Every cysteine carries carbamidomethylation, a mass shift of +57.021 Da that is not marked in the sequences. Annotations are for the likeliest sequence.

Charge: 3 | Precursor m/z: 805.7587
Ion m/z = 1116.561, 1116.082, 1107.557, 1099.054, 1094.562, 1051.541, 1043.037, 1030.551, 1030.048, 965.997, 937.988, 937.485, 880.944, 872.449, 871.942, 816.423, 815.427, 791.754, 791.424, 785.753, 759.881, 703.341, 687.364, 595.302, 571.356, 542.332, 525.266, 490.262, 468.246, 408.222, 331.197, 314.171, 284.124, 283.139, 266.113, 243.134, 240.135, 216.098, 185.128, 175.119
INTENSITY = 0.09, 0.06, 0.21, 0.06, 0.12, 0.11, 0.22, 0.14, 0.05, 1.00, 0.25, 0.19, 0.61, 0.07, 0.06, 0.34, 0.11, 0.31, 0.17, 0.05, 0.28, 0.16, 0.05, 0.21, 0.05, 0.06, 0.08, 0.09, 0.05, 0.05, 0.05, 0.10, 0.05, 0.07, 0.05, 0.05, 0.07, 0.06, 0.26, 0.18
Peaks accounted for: y1 +R = 175.119 | y4 +LSD = 490.262 | y7 +PVE = 815.427 | y10^2 +MSR = 595.302 | y12^2 +TD = 703.341 | y13^2 +L = 759.881 | y14^2 +I = 816.423 | y15^2 +E = 880.944 | y16^2 +I = 937.485 | y17^2 +G = 965.997 | y18^2 +K = 1030.048 | y19^2 +E = 1094.562 | y15-H2O^2 = 871.942 | b4-NH3 = 468.246 | b5-NH3 = 525.266 | internal LE = 243.134 | y15-H2O^2 13C = 872.449 | y16^2 13C = 937.988
ID: (carb)-ALEKGIEILTDMSRPVELSDR
Confidence: good, 95%
Monoisotopic mass: 2414.2475 Da; Precursor error: +2.8 ppm; Intensity explained: 62%; Bonds covered: 12 of 20; From protein: T-complex protein 1 subunit delta (CCT4, P50991); Protein's organism: Homo sapiens

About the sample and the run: Biological source: Homo sapiens. Recorded for this sample: strain: LoVo. Proteolysis: trypsin. The experiment used HCD for fragmentation.